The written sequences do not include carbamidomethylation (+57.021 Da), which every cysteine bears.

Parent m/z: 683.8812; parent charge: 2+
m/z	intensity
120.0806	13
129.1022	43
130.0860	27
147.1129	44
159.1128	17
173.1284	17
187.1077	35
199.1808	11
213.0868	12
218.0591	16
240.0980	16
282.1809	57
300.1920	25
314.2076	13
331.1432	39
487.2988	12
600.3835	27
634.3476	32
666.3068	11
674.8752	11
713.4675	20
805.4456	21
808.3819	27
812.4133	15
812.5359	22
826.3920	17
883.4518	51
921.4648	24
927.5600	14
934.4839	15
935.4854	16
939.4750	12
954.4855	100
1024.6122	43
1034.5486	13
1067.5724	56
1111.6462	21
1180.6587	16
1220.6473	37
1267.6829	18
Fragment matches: 147.1129 y1 +K; 812.4133 y7; 883.4518 y8 +A; 954.4855 y9 +A; 1067.5724 y10 +L; 1180.6587 y11 +I; 1267.6829 y12 +S; 634.3476 y12²⁺; 187.1077 b2 +VS; 300.1920 b3 +I; 805.4456 b8; 934.4839 b9 +E; 1220.6473 b12 +ASK; 129.1022 y1-H2O; 130.0860 y1-NH3; 282.1809 b3-H2O; 159.1128 a2; 674.8752 precursor-H2O²⁺; 314.2076 int(SIL); 935.4854 b9 isotope
Interpretation: VSILAAIDEASKK plus a sodium ion in place of a proton (+21.982 Da), site not determined
Match confidence: very likely, 90%
Neutral mass: 1365.748 Da

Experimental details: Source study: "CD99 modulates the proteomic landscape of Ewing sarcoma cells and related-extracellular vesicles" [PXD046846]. Derived from Homo sapiens. Sample conditions: strain: TC-71; material: extracellular vesicles from cell culture medium; health: Ewing sarcoma; medium: IMDM with 10% vesicle-depleted fetal bovine serum; time: 24 h conditioning; extract: RIPA lysate, tryptic digest. Proteins were proteolysed with trypsin. Spectra were acquired on Q Exactive.